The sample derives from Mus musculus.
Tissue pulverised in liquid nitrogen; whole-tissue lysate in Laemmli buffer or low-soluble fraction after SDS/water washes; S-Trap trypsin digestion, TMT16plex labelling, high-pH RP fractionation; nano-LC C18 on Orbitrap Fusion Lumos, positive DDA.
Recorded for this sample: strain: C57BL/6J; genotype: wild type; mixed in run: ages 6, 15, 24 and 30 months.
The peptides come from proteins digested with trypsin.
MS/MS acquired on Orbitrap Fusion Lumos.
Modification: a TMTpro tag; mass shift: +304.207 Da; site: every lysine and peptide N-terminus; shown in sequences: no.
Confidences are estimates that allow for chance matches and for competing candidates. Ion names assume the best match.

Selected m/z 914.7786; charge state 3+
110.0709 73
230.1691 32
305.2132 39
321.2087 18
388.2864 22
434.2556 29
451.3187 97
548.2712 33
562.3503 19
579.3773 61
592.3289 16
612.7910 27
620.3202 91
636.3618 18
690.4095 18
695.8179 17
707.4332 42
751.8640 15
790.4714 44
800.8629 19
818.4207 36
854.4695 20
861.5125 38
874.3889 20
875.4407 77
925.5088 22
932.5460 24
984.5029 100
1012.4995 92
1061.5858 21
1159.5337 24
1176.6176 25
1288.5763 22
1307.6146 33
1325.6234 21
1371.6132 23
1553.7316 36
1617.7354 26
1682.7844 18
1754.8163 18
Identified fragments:
- 451.3187: y1 +K
- 579.3773: y2 +Q
- 707.4332: y3 +Q
- 854.4695: y4 +M[+15.9949]
- 925.5088: y5 +A
- 434.2556: b1 +E
- 620.3202: b3 +GE
- 818.4207: b5 +PT
- 875.4407: b6 +G
- 1012.4995: b7 +H
- 1159.5337: b8 +M[+15.9949]
- 1288.5763: b9 +E
- 751.8640: b11^2 +TL
- 1617.7354: b12 +D
- 562.3503: y2-NH3
- 690.4095: y3-NH3
- 790.4714: y4-CH4SO
- 861.5125: y5-CH4SO
- 932.5460: y6-CH4SO
- 1061.5858: y7-CH4SO
- 1176.6176: y8-CH4SO
- 1325.6234: b10-CH4SO
- 1371.6132: b10-H2O
- 1553.7316: b12-CH4SO
- 1682.7844: b13-CH4SO
- 592.3289: a3
- 984.5029: a7
- 110.0709: immonium H
- 305.2132: cleaved tag
Plausible peptides:
1. EGEPTGHM[+15.9949]ETLDEAAM[+15.9949]QQK (prob. 99%)
Modifications: oxidation on M8 and oxidation on M16
Elemental formula: C101[13C]14H186N26[15N]4O42S2
Calculated monoisotopic mass: 2741.3133 Da
Error: +0.2 ppm
Matched intensity: 82%
Backbone bonds with an ion: 14 of 18
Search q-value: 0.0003
Organism: Mus musculus
Order taken from the database: G2-E3, P4-T5, T10-L11, E13-A14